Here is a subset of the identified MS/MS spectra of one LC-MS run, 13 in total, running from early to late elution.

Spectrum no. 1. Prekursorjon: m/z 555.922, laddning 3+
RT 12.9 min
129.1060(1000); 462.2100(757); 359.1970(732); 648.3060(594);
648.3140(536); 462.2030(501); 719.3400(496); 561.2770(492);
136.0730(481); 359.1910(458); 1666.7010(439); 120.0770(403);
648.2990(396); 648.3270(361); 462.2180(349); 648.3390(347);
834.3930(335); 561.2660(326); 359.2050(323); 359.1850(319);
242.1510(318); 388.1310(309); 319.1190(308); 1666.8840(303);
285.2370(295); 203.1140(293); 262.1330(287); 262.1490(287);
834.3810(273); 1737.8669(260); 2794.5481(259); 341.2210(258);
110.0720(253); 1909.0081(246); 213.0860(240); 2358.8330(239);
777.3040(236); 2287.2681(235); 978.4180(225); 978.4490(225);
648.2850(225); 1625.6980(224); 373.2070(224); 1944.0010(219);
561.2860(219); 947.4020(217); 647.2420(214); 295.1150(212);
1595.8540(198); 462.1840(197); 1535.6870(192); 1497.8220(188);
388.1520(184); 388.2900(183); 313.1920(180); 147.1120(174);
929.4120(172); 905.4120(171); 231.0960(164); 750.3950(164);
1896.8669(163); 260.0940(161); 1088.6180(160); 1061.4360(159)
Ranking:
#1 GLIQEM(ox)SGDASVCPDK, secure
Modified residues: oxidation on M6; Calculated monoisotopic mass: 1664.7386 Da; Observed mass: 1664.744 Da; Order not shown by the fragments: G1-M6, S7-D9, P14-D15
Fragment matches:
ion	m/z
y1	147.1120
y3	359.1910
y4	462.2030
y5	561.2660
y6	648.2990
y7	719.3400
y10	978.4180
b9	947.4020
b9-H2O	929.4120

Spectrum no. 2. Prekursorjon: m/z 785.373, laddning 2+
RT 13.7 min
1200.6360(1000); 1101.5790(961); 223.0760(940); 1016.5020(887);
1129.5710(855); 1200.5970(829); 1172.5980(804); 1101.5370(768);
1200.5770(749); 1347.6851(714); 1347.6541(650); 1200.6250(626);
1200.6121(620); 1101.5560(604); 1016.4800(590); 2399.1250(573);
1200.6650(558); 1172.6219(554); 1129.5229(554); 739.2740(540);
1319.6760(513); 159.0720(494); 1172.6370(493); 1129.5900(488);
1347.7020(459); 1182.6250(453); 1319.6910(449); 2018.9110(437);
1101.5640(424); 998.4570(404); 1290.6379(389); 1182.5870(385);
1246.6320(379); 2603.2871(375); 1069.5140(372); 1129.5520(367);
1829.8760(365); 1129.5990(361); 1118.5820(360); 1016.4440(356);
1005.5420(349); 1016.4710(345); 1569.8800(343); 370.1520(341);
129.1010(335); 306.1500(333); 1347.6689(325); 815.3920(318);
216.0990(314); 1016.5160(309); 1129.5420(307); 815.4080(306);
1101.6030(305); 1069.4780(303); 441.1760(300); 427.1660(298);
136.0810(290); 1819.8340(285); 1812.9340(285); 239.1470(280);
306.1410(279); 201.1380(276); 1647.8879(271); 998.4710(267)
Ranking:
#1 TNGDLASRSNIAFM(ox)G, secure
Modified residues: oxidation on M14; Calculated monoisotopic mass: 1568.7253 Da; Observed mass: 1568.731 Da; Order not shown by the fragments: T1-N2, G3-D4, S7-R8, S9-N10, M14-G15
Fragment matches:
ion	m/z
y2	223.0760
y4	441.1760
y9	998.4710
y10	1069.5140
y11	1182.5870
b2	216.0990
b8	815.4080
b10	1016.4800
b11	1129.5520
b12	1200.5970
b13	1347.6689
a11	1101.5640
a12	1172.5980
a13	1319.6760

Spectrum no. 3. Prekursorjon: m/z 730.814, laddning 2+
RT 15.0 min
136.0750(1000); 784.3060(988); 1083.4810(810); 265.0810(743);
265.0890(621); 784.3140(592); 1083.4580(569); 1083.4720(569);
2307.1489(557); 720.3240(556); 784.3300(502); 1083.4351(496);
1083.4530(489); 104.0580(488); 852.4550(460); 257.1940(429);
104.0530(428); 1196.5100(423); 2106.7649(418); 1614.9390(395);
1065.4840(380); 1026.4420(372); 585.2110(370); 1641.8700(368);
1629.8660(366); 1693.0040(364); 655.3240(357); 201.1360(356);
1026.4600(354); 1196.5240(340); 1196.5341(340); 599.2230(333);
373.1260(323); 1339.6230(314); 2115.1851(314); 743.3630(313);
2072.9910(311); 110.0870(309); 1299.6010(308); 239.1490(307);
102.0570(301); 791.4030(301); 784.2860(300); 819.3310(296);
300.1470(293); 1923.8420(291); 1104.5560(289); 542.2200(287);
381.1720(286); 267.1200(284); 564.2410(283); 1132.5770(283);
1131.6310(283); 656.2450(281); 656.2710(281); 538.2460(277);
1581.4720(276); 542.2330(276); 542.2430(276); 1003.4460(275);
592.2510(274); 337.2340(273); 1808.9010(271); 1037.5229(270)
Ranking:
#1 NADHM(ox)AQIEGLMD, secure
Modified residues: oxidation on M5; Calculated monoisotopic mass: 1459.6072 Da; Observed mass: 1459.613 Da; Order not shown by the fragments: N1-M5, M12-D13
Fragment matches:
ion	m/z
y2	265.0890
y5	564.2410
b5	585.2110
b6	656.2450
b7	784.3060
b9	1026.4420
b10	1083.4530
b10++	542.2330
b11	1196.5341
b6-CH4SO	592.2510
imm(E)	102.0570
imm(M)	104.0530

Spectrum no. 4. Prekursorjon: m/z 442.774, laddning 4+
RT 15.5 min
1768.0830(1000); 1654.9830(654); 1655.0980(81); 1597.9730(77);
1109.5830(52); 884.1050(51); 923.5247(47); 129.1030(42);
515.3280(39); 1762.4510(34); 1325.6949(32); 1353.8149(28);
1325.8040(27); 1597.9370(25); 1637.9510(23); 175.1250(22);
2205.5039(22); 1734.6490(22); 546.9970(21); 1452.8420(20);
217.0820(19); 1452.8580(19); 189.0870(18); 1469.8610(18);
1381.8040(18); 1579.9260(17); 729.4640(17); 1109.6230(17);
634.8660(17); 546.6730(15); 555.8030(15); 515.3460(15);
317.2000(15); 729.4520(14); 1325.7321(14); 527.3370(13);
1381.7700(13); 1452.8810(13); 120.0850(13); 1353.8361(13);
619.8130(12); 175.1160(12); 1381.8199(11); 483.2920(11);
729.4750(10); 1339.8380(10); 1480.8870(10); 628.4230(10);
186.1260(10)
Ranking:
#1 IGKLRWERTLGAIVR, secure
Modified residues: none; Calculated monoisotopic mass: 1767.0632 Da; Observed mass: 1767.067 Da; Order not shown by the fragments: L4-R8, G11-A12, I13-V14
Fragment matches:
ion	m/z
y1	175.1160
y5	515.3280
y6	628.4230
y7	729.4640
y12	1469.8610
y13	1597.9730
y14	1654.9830
b12	1381.8040
y12-NH3	1452.8420
y13-H2O	1579.9260
y14-NH3	1637.9510
a12	1353.8149

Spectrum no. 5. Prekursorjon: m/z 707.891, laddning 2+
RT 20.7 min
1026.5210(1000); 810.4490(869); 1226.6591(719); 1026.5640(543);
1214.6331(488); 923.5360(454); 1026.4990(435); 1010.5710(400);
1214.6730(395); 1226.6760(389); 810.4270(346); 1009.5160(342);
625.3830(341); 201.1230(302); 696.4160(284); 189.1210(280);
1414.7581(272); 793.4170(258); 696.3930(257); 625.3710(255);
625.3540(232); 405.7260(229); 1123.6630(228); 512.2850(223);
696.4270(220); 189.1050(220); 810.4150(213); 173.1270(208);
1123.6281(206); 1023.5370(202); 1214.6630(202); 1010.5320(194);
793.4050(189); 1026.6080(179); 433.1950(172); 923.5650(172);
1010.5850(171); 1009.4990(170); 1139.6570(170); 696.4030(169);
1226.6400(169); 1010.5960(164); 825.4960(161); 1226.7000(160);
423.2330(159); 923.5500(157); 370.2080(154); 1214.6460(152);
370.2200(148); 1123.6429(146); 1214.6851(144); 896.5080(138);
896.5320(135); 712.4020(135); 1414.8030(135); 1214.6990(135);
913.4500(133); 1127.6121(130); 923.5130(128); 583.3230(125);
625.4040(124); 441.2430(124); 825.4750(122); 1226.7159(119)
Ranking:
#1 VTPGSKAALANLCIG, secure
Modified residues: none; Calculated monoisotopic mass: 1413.7650 Da; Observed mass: 1413.767 Da; Order not shown by the fragments: V1-T2, P3-A8, I14-G15
Fragment matches:
ion	m/z
y2	189.1210
y13	1214.6630
b2	201.1230
b8	712.4020
b9	825.4750
b10	896.5320
b11	1010.5710
b12	1123.6429
b13	1226.6591
a2	173.1270

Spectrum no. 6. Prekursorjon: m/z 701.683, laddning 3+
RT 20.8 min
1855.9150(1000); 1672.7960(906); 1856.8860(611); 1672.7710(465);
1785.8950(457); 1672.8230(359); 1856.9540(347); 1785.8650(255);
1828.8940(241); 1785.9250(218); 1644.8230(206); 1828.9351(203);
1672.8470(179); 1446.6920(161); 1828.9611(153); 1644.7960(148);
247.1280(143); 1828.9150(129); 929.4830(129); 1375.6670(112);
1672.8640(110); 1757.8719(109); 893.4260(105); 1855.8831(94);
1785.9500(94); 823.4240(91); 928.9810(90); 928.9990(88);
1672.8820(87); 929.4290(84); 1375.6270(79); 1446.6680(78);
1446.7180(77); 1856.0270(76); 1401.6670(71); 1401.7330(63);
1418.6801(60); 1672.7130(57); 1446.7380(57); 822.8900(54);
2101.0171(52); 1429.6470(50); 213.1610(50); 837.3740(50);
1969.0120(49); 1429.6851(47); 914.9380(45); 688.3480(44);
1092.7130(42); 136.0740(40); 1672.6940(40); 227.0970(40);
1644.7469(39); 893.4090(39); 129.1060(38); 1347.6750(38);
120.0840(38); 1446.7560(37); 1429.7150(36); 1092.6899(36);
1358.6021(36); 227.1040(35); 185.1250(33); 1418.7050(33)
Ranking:
#1 GFIQDRAGRMGGEAPELALD, probable
Modified residues: none; Calculated monoisotopic mass: 2102.0215 Da; Observed mass: 2102.027 Da; Order not shown by the fragments: G1-E13, P15-E16, L19-D20
Fragment matches:
ion	m/z
y2	247.1280
b13	1375.6670
b14	1446.6920
b16	1672.7960
b17	1785.8650
b17++	893.4260
b18	1856.8860
b13-NH3	1358.6021
b14-NH3	1429.6470
a16	1644.7960
a17	1757.8719
a18	1828.9150

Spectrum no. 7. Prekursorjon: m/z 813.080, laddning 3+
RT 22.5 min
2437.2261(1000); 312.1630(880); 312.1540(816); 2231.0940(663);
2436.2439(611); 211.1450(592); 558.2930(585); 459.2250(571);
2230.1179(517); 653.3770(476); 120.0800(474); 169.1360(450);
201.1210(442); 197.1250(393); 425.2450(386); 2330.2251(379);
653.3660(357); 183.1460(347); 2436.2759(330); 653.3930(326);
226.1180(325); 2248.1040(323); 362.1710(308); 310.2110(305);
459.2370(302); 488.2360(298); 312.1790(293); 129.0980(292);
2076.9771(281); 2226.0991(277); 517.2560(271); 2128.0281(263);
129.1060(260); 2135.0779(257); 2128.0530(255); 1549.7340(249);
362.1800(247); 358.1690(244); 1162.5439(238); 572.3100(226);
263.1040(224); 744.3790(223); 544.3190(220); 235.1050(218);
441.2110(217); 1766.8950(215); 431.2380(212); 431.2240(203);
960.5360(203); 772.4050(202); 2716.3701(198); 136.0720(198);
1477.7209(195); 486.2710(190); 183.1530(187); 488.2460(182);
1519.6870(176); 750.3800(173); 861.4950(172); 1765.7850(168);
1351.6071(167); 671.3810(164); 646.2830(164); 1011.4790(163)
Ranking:
#1 LPVDFVTADKFDENAKTGQATVA, probable
Modified residues: none; Calculated monoisotopic mass: 2436.2173 Da; Observed mass: 2436.218 Da; Order not shown by the fragments: L1-P2, T7-E13, N14-A23
Fragment matches:
ion	m/z
y20	2128.0281
b2	211.1450
b3	310.2110
b4	425.2450
b5	572.3100
b6	671.3810
b13	1477.7209
b6-H2O	653.3660
b21-H2O	2231.0940
a2	183.1460
a5	544.3190
p	2437.2261
imm(F)	120.0800

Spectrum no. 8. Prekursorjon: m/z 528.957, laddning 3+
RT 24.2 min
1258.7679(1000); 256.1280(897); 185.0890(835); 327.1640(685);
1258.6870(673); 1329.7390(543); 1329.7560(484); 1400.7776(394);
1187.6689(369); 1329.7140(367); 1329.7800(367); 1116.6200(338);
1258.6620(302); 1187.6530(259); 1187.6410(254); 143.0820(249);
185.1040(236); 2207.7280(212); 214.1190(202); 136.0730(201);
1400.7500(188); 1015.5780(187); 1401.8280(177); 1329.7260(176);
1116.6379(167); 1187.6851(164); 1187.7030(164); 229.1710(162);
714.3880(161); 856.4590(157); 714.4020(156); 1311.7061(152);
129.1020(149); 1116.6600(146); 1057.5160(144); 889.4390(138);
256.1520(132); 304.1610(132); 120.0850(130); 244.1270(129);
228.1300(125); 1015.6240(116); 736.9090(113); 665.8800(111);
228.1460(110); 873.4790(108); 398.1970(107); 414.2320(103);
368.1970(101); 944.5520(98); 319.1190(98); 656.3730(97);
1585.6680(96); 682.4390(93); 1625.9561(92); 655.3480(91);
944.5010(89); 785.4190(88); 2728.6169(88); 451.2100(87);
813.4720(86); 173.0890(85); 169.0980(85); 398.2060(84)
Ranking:
#1 (ac)-AAAAAATAAAAASIRER, secure
Modified residues: acetylation on the N-terminus; Calculated monoisotopic mass: 1583.8380 Da; Observed mass: 1583.849 Da; Order not shown by the fragments: A1-A2, A10-R15, E16-R17
Fragment matches:
ion	m/z
y2	304.1610
y8	873.4790
y10	1015.5780
y11	1116.6200
y12	1187.6530
y13	1258.6870
y14	1329.7260
y15	1400.7500
b2	185.0890
b3	256.1280
b4	327.1640
b5	398.2060
y6-NH3	714.3880
y7-NH3	785.4190
y8-NH3	856.4590
y14-H2O	1311.7061
y14-H2O++	656.3730
a3	228.1300
AAA internal	214.1190
AAT internal	244.1270

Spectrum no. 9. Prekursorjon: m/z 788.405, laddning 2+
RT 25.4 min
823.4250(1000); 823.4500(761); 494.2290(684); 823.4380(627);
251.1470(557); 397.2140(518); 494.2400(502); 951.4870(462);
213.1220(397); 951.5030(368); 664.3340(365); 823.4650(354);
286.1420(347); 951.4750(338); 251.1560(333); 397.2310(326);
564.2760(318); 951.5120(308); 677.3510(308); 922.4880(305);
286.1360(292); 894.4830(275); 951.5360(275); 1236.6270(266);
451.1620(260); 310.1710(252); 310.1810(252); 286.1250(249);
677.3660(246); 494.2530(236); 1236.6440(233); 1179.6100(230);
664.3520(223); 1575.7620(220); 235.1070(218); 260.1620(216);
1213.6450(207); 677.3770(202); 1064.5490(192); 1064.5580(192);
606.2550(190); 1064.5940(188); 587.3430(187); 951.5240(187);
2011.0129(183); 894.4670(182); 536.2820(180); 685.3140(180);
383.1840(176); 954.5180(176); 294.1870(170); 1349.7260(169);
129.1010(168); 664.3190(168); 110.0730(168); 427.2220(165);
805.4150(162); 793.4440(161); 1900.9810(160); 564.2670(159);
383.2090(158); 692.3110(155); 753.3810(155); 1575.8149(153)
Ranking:
#1 EPLGDLGAPSELHLQ, secure
Modified residues: none; Calculated monoisotopic mass: 1574.7940 Da; Observed mass: 1574.795 Da; Order not shown by the fragments: E1-P2, P9-L12, L14-Q15
Fragment matches:
ion	m/z
y2	260.1620
y7	823.4250
y8	894.4670
y9	951.4870
y10	1064.5580
y12	1236.6270
y13	1349.7260
b4	397.2140
b8	753.3810
b12	1179.6100
y7-H2O	805.4150
b5-H2O	494.2290
b7-H2O	664.3340
p	1575.8149
LGD internal	286.1420
PSEL internal	427.2220
PSELH internal	564.2760
PSELHL internal	677.3660
imm(H)	110.0730

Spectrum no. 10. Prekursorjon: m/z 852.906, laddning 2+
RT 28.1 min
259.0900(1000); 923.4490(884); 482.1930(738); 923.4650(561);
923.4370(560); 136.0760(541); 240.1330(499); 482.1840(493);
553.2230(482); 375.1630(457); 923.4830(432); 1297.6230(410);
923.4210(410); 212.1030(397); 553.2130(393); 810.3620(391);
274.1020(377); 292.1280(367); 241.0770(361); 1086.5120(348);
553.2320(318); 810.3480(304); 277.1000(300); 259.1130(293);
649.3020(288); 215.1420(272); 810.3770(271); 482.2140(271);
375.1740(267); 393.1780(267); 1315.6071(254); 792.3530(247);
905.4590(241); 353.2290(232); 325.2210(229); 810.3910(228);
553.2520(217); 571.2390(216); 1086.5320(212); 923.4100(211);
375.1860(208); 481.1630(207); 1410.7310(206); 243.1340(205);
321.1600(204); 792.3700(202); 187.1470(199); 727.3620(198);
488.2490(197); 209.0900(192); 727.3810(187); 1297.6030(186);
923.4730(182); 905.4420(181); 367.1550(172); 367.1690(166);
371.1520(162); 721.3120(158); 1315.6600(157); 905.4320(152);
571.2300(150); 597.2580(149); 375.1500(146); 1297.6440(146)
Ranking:
#1 EPSADAPAALYQTIEE, probable
Modified residues: none; Calculated monoisotopic mass: 1703.7890 Da; Observed mass: 1703.797 Da; Order not shown by the fragments: E1-A6, P7-A9, Q12-T13
Fragment matches:
ion	m/z
y2	277.1000
b6	571.2390
b9	810.3620
b10	923.4490
b11	1086.5120
b13	1315.6071
y2-H2O	259.0900
b2-H2O	209.0900
b4-H2O	367.1550
b5-H2O	482.1840
b6-H2O	553.2230
b8-H2O	721.3120
b9-H2O	792.3530
b10-H2O	905.4320
b13-H2O	1297.6030
APA internal	240.1330
SAD internal	274.1020
YQT internal	393.1780
imm(Y)	136.0760

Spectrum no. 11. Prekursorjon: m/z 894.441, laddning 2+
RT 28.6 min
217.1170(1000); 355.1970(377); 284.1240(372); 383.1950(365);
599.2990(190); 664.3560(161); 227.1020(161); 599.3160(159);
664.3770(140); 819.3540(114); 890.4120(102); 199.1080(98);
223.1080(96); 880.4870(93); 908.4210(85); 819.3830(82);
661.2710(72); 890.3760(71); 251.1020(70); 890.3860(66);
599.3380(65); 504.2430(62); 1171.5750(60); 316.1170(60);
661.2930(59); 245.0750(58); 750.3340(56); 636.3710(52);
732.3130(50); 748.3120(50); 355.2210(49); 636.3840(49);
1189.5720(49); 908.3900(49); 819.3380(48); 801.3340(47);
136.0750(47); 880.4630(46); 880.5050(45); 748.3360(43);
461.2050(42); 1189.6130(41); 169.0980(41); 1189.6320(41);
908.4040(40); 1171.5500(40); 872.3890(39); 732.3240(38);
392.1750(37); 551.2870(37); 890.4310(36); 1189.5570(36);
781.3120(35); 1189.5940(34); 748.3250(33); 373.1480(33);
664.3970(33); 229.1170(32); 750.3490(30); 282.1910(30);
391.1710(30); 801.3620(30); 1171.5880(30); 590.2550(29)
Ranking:
#1 SYLDEAASAPAIPEGVPT, probable
Modified residues: none; Calculated monoisotopic mass: 1786.8625 Da; Observed mass: 1786.867 Da; Order not shown by the fragments: S1-Y2, L3-A7, S8-A9, P10-I12, P13-V16, P17-T18
Fragment matches:
ion	m/z
y2	217.1170
y6	599.2990
y9	880.4870
b2	251.1020
b7	750.3340
b9	908.4040
b12	1189.5720
y2-H2O	199.1080
y4-H2O	355.1970
b4-H2O	461.2050
b5-H2O	590.2550
b6-H2O	661.2930
b7-H2O	732.3240
b8-H2O	819.3540
b9-H2O	890.3860
b12-H2O	1171.5750
a2	223.1080
AP internal	169.0980
PE internal	227.1020
LD internal	229.1170
DE internal	245.0750
PEG internal	284.1240
PEGV internal	383.1950
imm(Y)	136.0750

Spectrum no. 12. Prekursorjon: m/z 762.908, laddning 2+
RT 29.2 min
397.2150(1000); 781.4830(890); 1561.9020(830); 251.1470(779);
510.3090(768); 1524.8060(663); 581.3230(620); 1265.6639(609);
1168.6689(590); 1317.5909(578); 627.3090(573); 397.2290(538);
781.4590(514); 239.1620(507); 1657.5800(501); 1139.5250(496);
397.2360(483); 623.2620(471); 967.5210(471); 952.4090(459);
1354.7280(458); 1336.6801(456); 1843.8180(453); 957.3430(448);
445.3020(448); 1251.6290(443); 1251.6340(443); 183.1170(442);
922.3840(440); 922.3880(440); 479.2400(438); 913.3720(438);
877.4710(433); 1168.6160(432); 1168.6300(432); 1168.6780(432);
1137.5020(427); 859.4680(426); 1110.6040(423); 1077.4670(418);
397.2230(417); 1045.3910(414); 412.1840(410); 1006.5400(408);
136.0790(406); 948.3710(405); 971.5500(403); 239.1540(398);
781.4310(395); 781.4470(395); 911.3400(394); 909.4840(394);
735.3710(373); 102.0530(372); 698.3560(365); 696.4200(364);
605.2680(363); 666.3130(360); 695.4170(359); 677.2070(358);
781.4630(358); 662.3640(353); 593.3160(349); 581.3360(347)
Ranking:
#1 VAGEGSGSVSLALHLQ, probable
Modified residues: none; Calculated monoisotopic mass: 1523.7944 Da; Observed mass: 1523.801 Da; Order not shown by the fragments: V1-A2, G3-E4, G5-V9, S10-L11, L15-Q16
Fragment matches:
ion	m/z
y3	397.2230
y4	510.3090
y5	581.3360
y7	781.4590
y12	1168.6300
y14	1354.7280
b14	1265.6639
y14-H2O	1336.6801
b13-H2O	1110.6040
p	1524.8060

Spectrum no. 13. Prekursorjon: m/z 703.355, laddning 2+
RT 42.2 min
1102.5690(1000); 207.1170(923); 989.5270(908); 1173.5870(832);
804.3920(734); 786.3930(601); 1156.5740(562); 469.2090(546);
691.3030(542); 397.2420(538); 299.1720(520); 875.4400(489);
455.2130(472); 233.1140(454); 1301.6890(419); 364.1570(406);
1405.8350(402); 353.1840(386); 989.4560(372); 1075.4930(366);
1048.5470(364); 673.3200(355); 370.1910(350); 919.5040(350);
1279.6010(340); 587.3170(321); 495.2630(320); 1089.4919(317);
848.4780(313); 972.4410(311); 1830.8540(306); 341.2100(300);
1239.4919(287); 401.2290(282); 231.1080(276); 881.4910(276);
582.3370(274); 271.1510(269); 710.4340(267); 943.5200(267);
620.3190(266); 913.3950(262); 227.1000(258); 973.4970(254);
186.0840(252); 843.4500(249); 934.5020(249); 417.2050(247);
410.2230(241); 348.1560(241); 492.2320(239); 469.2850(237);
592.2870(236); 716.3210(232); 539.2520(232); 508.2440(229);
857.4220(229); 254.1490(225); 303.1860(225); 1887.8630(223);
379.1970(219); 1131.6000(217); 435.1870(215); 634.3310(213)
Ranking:
#1 SFEAQGALANIAVD, secure
Modified residues: none; Calculated monoisotopic mass: 1404.6885 Da; Observed mass: 1404.695 Da; Order not shown by the fragments: S1-E3, G6-A7, V13-D14
Fragment matches:
ion	m/z
y2	233.1140
y9	843.4500
b3	364.1570
b4	435.1870
b7	691.3030
b8	804.3920
b9	875.4400
b10	989.4560
b11	1102.5690
b12	1173.5870
b8-H2O	786.3930
b9-H2O	857.4220
b10-NH3	972.4410
b12-NH3	1156.5740
LAN internal	299.1720
FEA internal	348.1560

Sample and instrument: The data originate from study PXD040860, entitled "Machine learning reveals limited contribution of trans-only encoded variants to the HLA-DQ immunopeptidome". Source species: Homo sapiens. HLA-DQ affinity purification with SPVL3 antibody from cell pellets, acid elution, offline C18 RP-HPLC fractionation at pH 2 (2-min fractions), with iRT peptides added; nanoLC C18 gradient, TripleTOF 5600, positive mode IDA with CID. Conditions of this sample: run type: fraction series; strain: IHW09090; material: HLA-homozygous B lymphoblastoid cells; medium: RPMI with 15% fetal bovine serum and sodium pyruvate; extract: HLA-DQ-bound peptides (SPVL3 antibody affinity eluate); fraction: RP-HPLC fraction 22. Digestion enzyme: none used. Tandem mass spectra were obtained on TripleTOF 5600.